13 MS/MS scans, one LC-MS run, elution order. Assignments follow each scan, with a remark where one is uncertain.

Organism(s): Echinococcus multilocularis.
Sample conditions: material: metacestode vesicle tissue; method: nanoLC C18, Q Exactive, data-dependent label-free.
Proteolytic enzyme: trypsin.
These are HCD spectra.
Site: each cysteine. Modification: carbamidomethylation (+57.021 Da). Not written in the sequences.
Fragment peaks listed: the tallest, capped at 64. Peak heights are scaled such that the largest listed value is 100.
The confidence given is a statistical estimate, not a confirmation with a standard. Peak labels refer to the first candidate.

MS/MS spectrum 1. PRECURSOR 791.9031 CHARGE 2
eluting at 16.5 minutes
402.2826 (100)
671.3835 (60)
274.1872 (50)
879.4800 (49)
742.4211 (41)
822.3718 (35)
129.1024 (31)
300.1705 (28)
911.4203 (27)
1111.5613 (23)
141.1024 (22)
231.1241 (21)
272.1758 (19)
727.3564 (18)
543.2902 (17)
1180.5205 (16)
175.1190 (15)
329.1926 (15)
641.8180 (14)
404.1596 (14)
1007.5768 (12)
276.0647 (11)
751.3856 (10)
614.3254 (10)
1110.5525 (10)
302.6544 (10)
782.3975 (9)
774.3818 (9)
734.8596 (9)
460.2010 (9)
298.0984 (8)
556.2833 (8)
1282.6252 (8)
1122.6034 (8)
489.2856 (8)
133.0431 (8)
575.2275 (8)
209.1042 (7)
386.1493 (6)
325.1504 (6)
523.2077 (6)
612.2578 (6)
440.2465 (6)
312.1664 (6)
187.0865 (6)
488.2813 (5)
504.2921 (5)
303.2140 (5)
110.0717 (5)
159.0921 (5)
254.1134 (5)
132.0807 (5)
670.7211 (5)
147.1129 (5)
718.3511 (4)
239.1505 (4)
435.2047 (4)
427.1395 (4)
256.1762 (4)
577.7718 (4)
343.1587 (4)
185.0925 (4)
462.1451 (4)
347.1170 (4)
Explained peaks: y1 +K at 147.1129 | y2 +R at 303.2140 | y3 +V at 402.2826 | y6 +PGD at 671.3835 | y7 +A at 742.4211 | y8 +H at 879.4800 | y8++ at 440.2465 | y9 +K at 1007.5768 | y9++ at 504.2921 | y10 +D at 1122.6034 | y11 +C at 1282.6252 | y11++ at 641.8180 | y12++ +W at 734.8596 | b2 +LW at 300.1705 | b3 +C at 460.2010 | b4 +D at 575.2275 | b7 +KHA at 911.4203 | b10 +PGD at 1180.5205 | b12++ +VR at 718.3511 | y1-H2O at 129.1024 | b6-H2O at 822.3718 | a2 at 272.1758 | precursor-H2O++ at 782.3975 | internal-HA at 209.1042 | internal-VR at 256.1762 | internal-CD at 276.0647 | internal-WC at 347.1170 | internal-CDK at 404.1596 | internal-WCD at 462.1451 | immonium H at 110.0717 | immonium C(cam) at 133.0431 | immonium W at 159.0921
Possible sequences: {"LWCDKHAPGDVRK with an M+1 precursor": 0.99}

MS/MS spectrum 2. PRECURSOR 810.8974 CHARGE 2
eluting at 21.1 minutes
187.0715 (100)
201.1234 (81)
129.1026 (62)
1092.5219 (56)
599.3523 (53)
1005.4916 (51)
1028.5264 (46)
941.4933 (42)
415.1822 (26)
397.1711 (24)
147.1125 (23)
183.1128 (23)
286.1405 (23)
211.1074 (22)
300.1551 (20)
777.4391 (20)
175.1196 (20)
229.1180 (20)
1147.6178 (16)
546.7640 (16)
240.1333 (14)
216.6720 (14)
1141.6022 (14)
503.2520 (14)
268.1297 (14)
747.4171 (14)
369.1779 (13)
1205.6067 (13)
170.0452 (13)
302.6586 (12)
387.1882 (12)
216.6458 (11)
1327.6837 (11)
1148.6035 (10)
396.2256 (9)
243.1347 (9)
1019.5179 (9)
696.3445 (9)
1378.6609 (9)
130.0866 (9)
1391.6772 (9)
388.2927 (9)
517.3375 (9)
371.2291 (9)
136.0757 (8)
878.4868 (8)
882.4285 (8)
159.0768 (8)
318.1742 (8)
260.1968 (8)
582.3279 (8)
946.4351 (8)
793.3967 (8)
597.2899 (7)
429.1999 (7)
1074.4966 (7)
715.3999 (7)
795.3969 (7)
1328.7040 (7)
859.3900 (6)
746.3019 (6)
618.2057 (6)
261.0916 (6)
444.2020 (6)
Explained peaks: y1 +K at 147.1125 | y2 +L at 260.1968 | y3 +K at 388.2927 | y4 +E at 517.3375 | y8 at 1005.4916 | y8++ at 503.2520 | y9 +S at 1092.5219 | y9++ at 546.7640 | y10 +I at 1205.6067 | y12 +GE at 1391.6772 | y12++ at 696.3445 | b2 +EV at 229.1180 | b3 +G at 286.1405 | b4 +E at 415.1822 | y1-H2O at 129.1026 | y1-NH3 at 130.0866 | y6-CH4SO at 715.3999 | y8-CH4SO at 941.4933 | y9-CH4SO at 1028.5264 | y10-CH4SO at 1141.6022 | b2-H2O at 211.1074 | b3-H2O at 268.1297 | b4-H2O at 397.1711 | b6-H2O at 597.2899 | a2 at 201.1234 | a4 at 387.1882 | internal-GEI at 300.1551 | internal-EKL at 371.2291 | internal-PEM(ox)DE at 618.2057 | internal-PEM(ox)DEK at 746.3019
Possible sequences: {"EVGEISPEM(ox)DEKLK with an M+1 precursor": 0.99}

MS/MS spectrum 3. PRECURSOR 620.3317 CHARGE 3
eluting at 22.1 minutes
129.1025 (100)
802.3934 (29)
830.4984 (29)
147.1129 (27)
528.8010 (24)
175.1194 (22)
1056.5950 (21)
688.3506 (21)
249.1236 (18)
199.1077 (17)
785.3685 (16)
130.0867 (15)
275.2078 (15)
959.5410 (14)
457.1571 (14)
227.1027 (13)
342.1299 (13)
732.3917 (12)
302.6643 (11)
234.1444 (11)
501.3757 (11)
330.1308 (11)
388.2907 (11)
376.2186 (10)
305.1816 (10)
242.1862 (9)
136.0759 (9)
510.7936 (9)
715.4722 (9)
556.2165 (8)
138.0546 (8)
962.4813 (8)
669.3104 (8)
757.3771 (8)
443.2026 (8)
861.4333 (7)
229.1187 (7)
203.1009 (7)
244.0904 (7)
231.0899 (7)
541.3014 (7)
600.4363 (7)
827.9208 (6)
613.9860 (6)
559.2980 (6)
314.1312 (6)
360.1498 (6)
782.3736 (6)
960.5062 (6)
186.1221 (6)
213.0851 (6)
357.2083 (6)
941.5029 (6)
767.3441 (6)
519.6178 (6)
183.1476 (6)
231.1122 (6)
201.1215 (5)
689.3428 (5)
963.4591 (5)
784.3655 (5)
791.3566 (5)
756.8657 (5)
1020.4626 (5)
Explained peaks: y1 +K at 147.1129 | y2 +K at 275.2078 | y3 +L at 388.2907 | y4 +L at 501.3757 | y6 +DV at 715.4722 | y7 +D at 830.4984 | y8 +E at 959.5410 | y9 +P at 1056.5950 | y9++ at 528.8010 | b6 at 688.3506 | b7 +N at 802.3934 | y1-H2O at 129.1025 | y1-NH3 at 130.0867 | b5-H2O at 541.3014 | b7-NH3 at 785.3685 | internal-DDV at 330.1308 | internal-PED at 342.1299 | internal-PEDD at 457.1571 | internal-PEDDVL at 669.3104
Possible sequences: {"KVETTENPEDDVLLKK with an M+1 precursor": 0.99}

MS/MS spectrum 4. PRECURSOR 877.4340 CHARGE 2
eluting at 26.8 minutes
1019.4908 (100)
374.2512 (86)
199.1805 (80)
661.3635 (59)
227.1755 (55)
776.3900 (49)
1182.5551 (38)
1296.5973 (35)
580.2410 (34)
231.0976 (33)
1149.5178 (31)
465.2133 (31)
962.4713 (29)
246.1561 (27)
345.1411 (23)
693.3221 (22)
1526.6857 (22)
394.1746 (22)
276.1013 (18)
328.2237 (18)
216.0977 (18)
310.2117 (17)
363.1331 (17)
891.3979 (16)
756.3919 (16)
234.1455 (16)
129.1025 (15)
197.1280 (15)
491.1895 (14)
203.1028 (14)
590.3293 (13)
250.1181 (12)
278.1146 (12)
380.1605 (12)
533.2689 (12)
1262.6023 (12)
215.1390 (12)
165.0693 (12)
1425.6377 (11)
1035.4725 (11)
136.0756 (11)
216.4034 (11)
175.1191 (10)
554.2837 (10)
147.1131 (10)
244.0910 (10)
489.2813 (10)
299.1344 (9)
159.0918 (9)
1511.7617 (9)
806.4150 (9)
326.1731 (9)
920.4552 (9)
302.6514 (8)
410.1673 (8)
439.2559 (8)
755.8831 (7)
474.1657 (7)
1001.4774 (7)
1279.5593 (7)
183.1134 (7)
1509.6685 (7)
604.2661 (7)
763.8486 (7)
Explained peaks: y1 +K at 147.1131 | y3 +AR at 374.2512 | y4 +D at 489.2813 | y5 +T at 590.3293 | y6 +A at 661.3635 | y7 +D at 776.3900 | y8 +W at 962.4713 | y9 +G at 1019.4908 | y10 +Y at 1182.5551 | y11 +N at 1296.5973 | y12 +E at 1425.6377 | y13 +T at 1526.6857 | y13++ at 763.8486 | b2 +IL at 227.1755 | b3 +T at 328.2237 | y1-H2O at 129.1025 | y9-H2O at 1001.4774 | y13-NH3 at 1509.6685 | b3-H2O at 310.2117 | b4-H2O at 439.2559 | b5-NH3 at 554.2837 | a2 at 199.1805 | internal-LT-H2O at 197.1280 | internal-TE-CO at 203.1028 | internal-LT at 215.1390 | internal-EN-CO at 216.0977 | internal-TE at 231.0976 | internal-EN at 244.0910 | internal-NY-CO at 250.1181 | internal-NY at 278.1146 | internal-TEN at 345.1411 | immonium Y at 136.0756 | immonium W at 159.0918
Possible sequences: {"ILTENYGWDATDARK with an M+1 precursor": 0.99}

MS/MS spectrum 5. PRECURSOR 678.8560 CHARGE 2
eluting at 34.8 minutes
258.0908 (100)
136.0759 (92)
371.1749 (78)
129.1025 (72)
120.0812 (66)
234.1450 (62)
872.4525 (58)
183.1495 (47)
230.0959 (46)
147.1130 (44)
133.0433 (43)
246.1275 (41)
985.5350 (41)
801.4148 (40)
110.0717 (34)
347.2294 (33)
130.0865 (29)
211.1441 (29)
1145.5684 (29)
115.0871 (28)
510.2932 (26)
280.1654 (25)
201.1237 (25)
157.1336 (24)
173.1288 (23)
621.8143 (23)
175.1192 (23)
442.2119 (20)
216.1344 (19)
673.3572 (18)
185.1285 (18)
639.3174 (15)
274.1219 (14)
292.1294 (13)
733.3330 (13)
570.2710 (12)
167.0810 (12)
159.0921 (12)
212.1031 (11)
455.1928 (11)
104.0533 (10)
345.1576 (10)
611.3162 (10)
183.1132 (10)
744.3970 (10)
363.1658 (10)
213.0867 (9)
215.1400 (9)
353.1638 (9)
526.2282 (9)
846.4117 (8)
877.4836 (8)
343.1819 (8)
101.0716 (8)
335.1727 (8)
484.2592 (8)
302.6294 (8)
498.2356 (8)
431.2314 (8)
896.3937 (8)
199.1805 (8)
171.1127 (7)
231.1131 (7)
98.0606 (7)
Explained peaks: y1 +K at 147.1130 | y2 +S at 234.1450 | y3 +L at 347.2294 | y4 +Y at 510.2932 | y5 +Y at 673.3572 | y6 +A at 744.3970 | y7 +G at 801.4148 | y8 +A at 872.4525 | y9 +L at 985.5350 | y10 +C at 1145.5684 | y11++ +P at 621.8143 | b2 +LP at 211.1441 | b3 +C at 371.1749 | b4 +L at 484.2592 | b8 at 846.4117 | y1-H2O at 129.1025 | y1-NH3 at 130.0865 | y2-H2O at 216.1344 | b3-H2O at 353.1638 | a2 at 183.1495 | a3 at 343.1819 | internal-LA-CO at 157.1336 | internal-LS-CO at 173.1288 | internal-LS-H2O at 183.1132 | internal-LA at 185.1285 | internal-LS at 201.1237 | internal-PC-CO at 230.0959 | internal-CL-CO at 246.1275 | internal-PC at 258.0908 | internal-CL at 274.1219 | internal-GAY at 292.1294 | internal-CLA at 345.1576 | internal-AGAY at 363.1658 | internal-PCLA at 442.2119 | internal-GAYY at 455.1928 | internal-PCLAGA at 570.2710 | immonium C(cam) at 133.0433 | immonium Y at 136.0759
Possible sequences: {"LPCLAGAYYLSK with an M+1 precursor": 0.99}

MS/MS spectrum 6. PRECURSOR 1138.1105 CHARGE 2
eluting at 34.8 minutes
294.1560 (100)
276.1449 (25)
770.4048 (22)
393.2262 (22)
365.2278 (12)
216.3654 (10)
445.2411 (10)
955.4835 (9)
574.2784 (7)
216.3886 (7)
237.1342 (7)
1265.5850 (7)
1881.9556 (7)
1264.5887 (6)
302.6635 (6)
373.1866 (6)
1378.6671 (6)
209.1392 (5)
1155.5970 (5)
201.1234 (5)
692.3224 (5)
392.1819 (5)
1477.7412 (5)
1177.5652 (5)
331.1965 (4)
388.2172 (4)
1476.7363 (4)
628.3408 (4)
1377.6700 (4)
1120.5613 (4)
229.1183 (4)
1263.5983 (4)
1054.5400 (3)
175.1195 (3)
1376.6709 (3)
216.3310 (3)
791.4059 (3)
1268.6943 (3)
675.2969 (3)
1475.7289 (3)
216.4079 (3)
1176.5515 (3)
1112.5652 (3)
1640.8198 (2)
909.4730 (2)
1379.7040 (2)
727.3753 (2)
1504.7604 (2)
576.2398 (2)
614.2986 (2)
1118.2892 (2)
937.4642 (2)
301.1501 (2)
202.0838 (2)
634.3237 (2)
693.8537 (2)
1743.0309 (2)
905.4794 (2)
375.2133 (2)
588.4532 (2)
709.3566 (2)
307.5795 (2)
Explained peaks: y3 +PSK at 331.1965 | y4 +G at 388.2172 | y5 +G at 445.2411 | y6 +E at 574.2784 | y8 +PV at 770.4048 | y10 +GQ at 955.4835 | y11 +V at 1054.5400 | y12 +T at 1155.5970 | y13 +L at 1268.6943 | y19 at 1881.9556 | b3 +GVH at 294.1560 | b4 +V at 393.2262 | b7 +PGS at 634.3237 | y10-H2O at 937.4642 | y14-NH3 at 1379.7040 | b3-H2O at 276.1449 | b4-H2O at 375.2133 | a4 at 365.2278 | internal-TV at 201.1234 | internal-VH-CO at 209.1392 | internal-VE at 229.1183 | internal-VH at 237.1342 | internal-PFQ at 373.1866
Possible sequences: {"GVHVPGSPFQLTVGQPVEGGPSK with an M+1 precursor": 0.90}

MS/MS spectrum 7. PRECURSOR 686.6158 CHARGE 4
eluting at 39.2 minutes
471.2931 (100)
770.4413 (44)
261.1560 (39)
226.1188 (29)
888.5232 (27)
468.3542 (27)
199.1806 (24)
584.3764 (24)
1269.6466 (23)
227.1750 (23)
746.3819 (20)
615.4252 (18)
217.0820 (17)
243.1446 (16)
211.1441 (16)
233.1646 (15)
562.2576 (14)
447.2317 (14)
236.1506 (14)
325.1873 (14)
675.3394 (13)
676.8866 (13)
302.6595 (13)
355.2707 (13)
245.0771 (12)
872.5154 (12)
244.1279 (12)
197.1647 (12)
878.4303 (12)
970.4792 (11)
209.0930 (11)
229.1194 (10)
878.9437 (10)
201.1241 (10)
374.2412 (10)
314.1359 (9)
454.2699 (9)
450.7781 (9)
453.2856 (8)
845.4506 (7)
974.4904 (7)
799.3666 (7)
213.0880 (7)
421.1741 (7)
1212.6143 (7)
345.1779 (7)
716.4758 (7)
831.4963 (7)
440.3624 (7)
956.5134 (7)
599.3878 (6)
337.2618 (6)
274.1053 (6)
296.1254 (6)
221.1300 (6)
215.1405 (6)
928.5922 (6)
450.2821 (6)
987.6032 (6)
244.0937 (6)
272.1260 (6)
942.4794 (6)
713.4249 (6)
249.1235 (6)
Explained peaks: y2 +NK at 261.1560 | y3 +L at 374.2412 | y4 +P at 471.2931 | y4++ at 236.1506 | y5 +L at 584.3764 | y6 +E at 713.4249 | y7 +G at 770.4413 | y8 +W at 956.5134 | y11 +PDT at 1269.6466 | y15++ at 878.4303 | b3 +KLL at 355.2707 | b4 +I at 468.3542 | b5 +F at 615.4252 | b6 +T at 716.4758 | b7 +D at 831.4963 | b8 +G at 888.5232 | y2-H2O at 243.1446 | y2-NH3 at 244.1279 | y4-H2O at 453.2856 | y4-NH3 at 454.2699 | b3-H2O at 337.2618 | a4 at 440.3624 | internal-LL-CO at 199.1806 | internal-LP at 211.1441 | internal-PD at 213.0880 | internal-TD at 217.0820 | internal-FT-CO at 221.1300 | internal-LL at 227.1750 | internal-EN at 244.0937 | internal-DE at 245.0771 | internal-FT at 249.1235 | internal-DGV at 272.1260 | internal-TDG at 274.1053 | internal-PDT-H2O at 296.1254 | internal-PDT at 314.1359 | internal-PLN at 325.1873 | internal-FTDG at 421.1741
Possible sequences: {"KLLIFTDGVDENKPDTWGELPLNK with an M+1 precursor": 0.99}

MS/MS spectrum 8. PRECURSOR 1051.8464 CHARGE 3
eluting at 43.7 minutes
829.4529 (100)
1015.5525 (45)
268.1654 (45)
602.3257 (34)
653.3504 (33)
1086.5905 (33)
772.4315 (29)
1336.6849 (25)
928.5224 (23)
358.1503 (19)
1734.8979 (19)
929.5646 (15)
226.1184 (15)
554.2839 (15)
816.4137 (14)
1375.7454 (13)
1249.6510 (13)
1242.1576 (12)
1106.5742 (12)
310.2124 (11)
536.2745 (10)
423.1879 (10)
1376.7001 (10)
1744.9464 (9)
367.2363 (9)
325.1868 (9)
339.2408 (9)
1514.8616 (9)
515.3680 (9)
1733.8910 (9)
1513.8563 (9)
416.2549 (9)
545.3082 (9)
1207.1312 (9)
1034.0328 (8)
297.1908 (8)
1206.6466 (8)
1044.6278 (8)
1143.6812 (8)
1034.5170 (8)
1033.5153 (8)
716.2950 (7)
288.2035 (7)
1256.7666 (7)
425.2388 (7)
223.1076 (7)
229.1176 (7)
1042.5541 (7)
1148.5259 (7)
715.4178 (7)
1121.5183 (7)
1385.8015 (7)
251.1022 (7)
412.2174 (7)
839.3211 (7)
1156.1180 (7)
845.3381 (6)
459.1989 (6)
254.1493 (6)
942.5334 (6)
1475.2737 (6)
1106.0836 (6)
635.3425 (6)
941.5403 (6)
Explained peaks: y2 +IR at 288.2035 | y4 +EQ at 545.3082 | y5 +G at 602.3257 | y7 +GL at 772.4315 | y8 +G at 829.4529 | y9 +V at 928.5224 | y10 +S at 1015.5525 | y11 +A at 1086.5905 | y12 +Y at 1249.6510 | y13 +S at 1336.6849 | b2 +EV at 229.1176 | b5 +DPL at 554.2839 | b6 +V at 653.3504 | b7 +Y at 816.4137 | b10 +NMS at 1148.5259 | b4-H2O at 423.1879 | b5-H2O at 536.2745 | b6-H2O at 635.3425 | internal-SY-CO at 223.1076 | internal-PGA at 226.1184 | internal-SY at 251.1022 | internal-PLV at 310.2124 | internal-PGAV at 325.1868 | internal-PGAVS at 412.2174 | internal-VDPL at 425.2388
Possible sequences: {"EVDPLVYNMSVEDPGAVSYASVGGLGEQIR with an M+2 precursor": 0.95}

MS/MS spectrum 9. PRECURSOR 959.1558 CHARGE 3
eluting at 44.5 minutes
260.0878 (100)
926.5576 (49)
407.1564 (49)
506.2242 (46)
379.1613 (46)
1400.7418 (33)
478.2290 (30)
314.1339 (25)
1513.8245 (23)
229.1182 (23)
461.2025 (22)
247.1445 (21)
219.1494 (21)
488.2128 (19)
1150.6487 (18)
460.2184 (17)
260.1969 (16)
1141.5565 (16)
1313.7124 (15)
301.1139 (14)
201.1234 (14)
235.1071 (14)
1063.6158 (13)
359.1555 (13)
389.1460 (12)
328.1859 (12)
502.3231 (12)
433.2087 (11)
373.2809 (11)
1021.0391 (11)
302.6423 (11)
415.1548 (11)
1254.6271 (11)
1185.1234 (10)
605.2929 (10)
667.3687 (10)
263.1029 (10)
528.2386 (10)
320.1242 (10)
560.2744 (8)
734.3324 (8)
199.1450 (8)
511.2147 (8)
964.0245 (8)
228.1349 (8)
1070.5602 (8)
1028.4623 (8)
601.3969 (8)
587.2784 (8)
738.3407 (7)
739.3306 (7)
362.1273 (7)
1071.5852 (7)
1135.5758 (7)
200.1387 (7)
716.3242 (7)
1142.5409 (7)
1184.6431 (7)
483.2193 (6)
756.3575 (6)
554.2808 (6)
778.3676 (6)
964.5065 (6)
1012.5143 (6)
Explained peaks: y2 +IK at 260.1969 | y3 +L at 373.2809 | y4 +E at 502.3231 | y5 +V at 601.3969 | y8 +PEV at 926.5576 | y9 +H at 1063.6158 | y10 +S at 1150.6487 | y11 +Y at 1313.7124 | y12 +S at 1400.7418 | y13 +L at 1513.8245 | y20++ at 1135.5758 | y21++ +V at 1185.1234 | b3 +SGD at 260.0878 | b4 +F at 407.1564 | b5 +V at 506.2242 | b6 +V at 605.2929 | b7 +E at 734.3324 | y18-H2O++ at 1012.5143 | b4-H2O at 389.1460 | b5-H2O at 488.2128 | b6-H2O at 587.2784 | b7-H2O at 716.3242 | a4 at 379.1613 | a5 at 478.2290 | internal-VV at 199.1450 | internal-NI-CO at 200.1387 | internal-LS at 201.1234 | internal-FV-CO at 219.1494 | internal-NI at 228.1349 | internal-VE at 229.1182 | internal-DF-CO at 235.1071 | internal-FV at 247.1445 | internal-DF at 263.1029 | internal-GEN at 301.1139 | internal-GDF at 320.1242 | internal-VVE at 328.1859 | internal-PEVVE at 554.2808 | internal-PEVVEL at 667.3687
Possible sequences: {"SGDFVVEVN(deam)GENILSYSHPEVVELIK with an M+1 precursor": 0.40, "SGDFVVEVNGENILSYSHPEVVELIK with an M+2 precursor": 0.25, "SGDFVVEVNGEN(deam)ILSYSHPEVVELIK with an M+1 precursor": 0.25}
The extra dalton could be deamidation or an isotope peak.

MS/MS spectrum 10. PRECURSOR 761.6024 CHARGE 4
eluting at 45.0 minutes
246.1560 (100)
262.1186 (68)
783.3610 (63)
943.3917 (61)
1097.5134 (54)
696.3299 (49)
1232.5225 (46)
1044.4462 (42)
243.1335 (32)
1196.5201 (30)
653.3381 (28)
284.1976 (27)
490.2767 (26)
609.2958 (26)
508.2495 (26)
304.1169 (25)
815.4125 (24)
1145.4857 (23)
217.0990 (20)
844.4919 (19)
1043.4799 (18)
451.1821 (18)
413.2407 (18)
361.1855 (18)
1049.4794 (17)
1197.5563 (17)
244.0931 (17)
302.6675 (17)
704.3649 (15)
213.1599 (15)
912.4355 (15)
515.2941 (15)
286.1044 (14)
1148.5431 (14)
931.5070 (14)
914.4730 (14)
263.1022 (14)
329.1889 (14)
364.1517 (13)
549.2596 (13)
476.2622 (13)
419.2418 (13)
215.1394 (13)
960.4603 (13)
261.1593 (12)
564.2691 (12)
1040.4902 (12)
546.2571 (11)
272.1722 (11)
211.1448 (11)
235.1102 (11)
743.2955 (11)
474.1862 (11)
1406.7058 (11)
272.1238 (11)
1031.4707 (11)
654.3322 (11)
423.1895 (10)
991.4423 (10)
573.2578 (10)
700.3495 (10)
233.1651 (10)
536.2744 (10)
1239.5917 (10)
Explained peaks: y2 +AR at 246.1560 | y3 +D at 361.1855 | y4 +F at 508.2495 | y5 +T at 609.2958 | y6 +S at 696.3299 | y7 +S at 783.3610 | y8 +C at 943.3917 | y9 +T at 1044.4462 | y10 +T at 1145.4857 | y10++ at 573.2578 | y11 +S at 1232.5225 | b3 +GIL at 284.1976 | b4 +E at 413.2407 | b9 at 1049.4794 | b10 +V at 1148.5431 | b9-H2O at 1031.4707 | internal-LE-CO at 215.1394 | internal-FL-CO at 233.1651 | internal-LE at 243.1335 | internal-DQ at 244.0931 | internal-FL at 261.1593 | internal-DF at 263.1022 | internal-TDF at 364.1517 | internal-SSTF at 423.1895 | internal-STDF at 451.1821 | internal-TEDQ at 474.1862
Possible sequences: {"GILEYTEDQVVSTDFLSTTCSSTFDAR with an M+1 precursor": 0.99}

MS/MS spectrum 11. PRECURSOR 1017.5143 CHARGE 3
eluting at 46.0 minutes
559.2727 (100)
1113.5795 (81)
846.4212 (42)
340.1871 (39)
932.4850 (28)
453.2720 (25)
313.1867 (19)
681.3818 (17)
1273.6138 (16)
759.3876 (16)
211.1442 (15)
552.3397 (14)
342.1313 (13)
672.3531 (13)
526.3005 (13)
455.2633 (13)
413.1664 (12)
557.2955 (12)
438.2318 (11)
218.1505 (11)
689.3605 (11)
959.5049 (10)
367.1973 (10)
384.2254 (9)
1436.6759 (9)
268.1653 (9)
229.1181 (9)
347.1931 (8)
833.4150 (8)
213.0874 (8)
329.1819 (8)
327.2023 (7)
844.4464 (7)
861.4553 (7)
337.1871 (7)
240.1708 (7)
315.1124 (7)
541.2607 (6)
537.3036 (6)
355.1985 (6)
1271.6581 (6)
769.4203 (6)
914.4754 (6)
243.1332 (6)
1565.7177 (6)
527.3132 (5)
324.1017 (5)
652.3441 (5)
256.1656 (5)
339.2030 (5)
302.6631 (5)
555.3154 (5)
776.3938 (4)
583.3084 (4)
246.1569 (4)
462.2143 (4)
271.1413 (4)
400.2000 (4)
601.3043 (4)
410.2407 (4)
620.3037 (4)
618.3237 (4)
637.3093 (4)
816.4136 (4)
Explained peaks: y2 +AK at 218.1505 | y3 +E at 347.1931 | y4 +D at 462.2143 | y5 +P at 559.2727 | y6 +L at 672.3531 | y7 +S at 759.3876 | y8 +S at 846.4212 | y9 +I at 959.5049 | y11 +PG at 1113.5795 | y11++ at 557.2955 | y12 +C at 1273.6138 | y12++ at 637.3093 | y13 +Y at 1436.6759 | y14 +E at 1565.7177 | b3 +AQL at 313.1867 | b4 +A at 384.2254 | b5 +A at 455.2633 | b6 +A at 526.3005 | b7 +Y at 689.3605 | b8 +S at 776.3938 | b9 +G at 833.4150 | b10 +V at 932.4850 | b13 +PLE at 1271.6581 | y3-H2O at 329.1819 | y5-H2O at 541.2607 | b4-NH3 at 367.1973 | b5-NH3 at 438.2318 | b10-H2O at 914.4754 | internal-PL at 211.1442 | internal-PD at 213.0874 | internal-VE at 229.1181 | internal-LE at 243.1332 | internal-LAA at 256.1656 | internal-PGI at 268.1653 | internal-CPG at 315.1124 | internal-YC at 324.1017 | internal-LAAA at 327.2023 | internal-PLE at 340.1871 | internal-PDE at 342.1313 | internal-PGIS at 355.1985 | internal-PDEA at 413.1664 | internal-PLEL at 453.2720 | internal-PLELV at 552.3397 | internal-PGISSL at 555.3154 | internal-PLELVE at 681.3818
Possible sequences: {"AQLAAAYSGVPLELVEYCPGISSLPDEAK with an M+2 precursor": 0.99}

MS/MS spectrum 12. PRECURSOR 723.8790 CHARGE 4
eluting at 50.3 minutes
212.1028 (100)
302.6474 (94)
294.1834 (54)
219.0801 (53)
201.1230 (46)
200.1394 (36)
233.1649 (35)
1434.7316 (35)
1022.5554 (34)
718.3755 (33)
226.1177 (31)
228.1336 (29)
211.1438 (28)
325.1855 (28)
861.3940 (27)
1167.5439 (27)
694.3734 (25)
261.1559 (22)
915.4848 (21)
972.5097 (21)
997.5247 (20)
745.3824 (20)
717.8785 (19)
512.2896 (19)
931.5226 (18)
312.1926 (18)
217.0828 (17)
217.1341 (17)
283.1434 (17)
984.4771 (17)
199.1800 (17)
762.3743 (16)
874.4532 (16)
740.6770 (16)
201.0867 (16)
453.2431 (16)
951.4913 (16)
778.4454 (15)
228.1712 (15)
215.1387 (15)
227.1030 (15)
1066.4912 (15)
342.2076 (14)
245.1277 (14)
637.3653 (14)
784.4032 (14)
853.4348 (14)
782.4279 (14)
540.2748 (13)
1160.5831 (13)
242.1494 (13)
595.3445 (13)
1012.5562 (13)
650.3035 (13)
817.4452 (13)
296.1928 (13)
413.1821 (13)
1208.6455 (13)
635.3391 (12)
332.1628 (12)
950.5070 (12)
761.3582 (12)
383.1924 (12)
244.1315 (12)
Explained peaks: y2 +FK at 294.1834 | y6 at 778.4454 | y8 +PF at 1022.5554 | y9 +W at 1208.6455 | y11 +PE at 1434.7316 | y11++ at 717.8785 | y15++ at 931.5226 | a2 at 219.0801 | y11++ 13C at 718.3755
Possible sequences: {"DMPNIQSLMSIVKPEWPFDKLQFK with an M+1 precursor": 0.75, "anything else": 0.25}

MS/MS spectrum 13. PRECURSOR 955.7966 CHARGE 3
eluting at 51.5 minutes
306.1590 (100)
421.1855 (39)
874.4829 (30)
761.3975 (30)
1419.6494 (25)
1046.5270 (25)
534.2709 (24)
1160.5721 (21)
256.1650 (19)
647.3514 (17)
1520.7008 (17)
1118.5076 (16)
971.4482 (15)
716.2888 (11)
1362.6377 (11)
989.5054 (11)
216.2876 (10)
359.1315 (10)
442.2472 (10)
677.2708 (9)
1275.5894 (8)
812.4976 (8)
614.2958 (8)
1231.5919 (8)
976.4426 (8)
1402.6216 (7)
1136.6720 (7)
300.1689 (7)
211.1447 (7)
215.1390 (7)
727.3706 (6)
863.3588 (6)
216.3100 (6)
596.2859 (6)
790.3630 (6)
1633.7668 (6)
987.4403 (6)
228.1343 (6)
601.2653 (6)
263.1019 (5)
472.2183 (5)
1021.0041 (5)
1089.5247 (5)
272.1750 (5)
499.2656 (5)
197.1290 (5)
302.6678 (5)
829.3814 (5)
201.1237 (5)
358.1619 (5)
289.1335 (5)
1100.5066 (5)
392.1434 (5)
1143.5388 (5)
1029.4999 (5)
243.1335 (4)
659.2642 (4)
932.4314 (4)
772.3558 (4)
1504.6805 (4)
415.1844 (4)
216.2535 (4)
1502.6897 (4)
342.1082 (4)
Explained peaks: y2 +MR at 306.1590 | y3 +D at 421.1855 | y4 +I at 534.2709 | y5 +L at 647.3514 | y6 +N at 761.3975 | y7 +L at 874.4829 | y8 +D at 989.5054 | y9 +G at 1046.5270 | y10 +N at 1160.5721 | y11 +D at 1275.5894 | y12 +S at 1362.6377 | y13 +G at 1419.6494 | y14 +T at 1520.7008 | y15 +I at 1633.7668 | b3 +AAI at 256.1650 | b4 +W at 442.2472 | b5 +G at 499.2656 | b6 +D at 614.2958 | b7 +L at 727.3706 | b9 +ED at 971.4482 | b10 +F at 1118.5076 | b11 +I at 1231.5919 | y2-NH3 at 289.1335 | y9-NH3 at 1029.4999 | y10-NH3 at 1143.5388 | y13-NH3 at 1402.6216 | y14-H2O at 1502.6897 | b6-H2O at 596.2859 | b10-H2O at 1100.5066 | internal-IT-H2O at 197.1290 | internal-IT at 215.1390 | internal-LN at 228.1343 | internal-LE at 243.1335 | internal-DF at 263.1019 | internal-IW-CO at 272.1750 | internal-IW at 300.1689 | internal-DLE at 358.1619 | internal-WGD at 359.1315 | internal-EDF at 392.1434 | internal-GDLE at 415.1844 | internal-IWGD at 472.2183
Possible sequences: {"AAIWGDLEDFIITGSDNGDLNLIDMR with an M+1 precursor": 0.99}